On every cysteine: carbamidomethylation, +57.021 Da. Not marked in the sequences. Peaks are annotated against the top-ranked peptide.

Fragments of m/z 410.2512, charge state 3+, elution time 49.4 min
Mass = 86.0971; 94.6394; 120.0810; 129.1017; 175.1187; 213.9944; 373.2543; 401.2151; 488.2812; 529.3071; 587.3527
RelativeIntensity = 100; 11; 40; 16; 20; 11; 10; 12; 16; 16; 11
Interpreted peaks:
m/z 86.0971: Imm-L/I
m/z 175.1187: y1
m/z 488.2812: y4
m/z 529.3071: b5
m/z 587.3527: y5
m/z 373.2543: y3
Suggested sequence: TRTAVIVDVVR - 99%
Chemical formula: C53H97N17O16; Calculated monoisotopic mass: 1227.7299 Da; Error: +1.5 ppm; Backbone bonds with an ion: 5 of 10; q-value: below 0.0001; Residues whose order the peaks leave open: T1-V5

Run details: The sample under study is from Microbacterium sp. LEw-1055. Recorded for this sample: strain: Viu22. Enzymatic digestion was performed using trypsin. MS used: Q Exactive HF.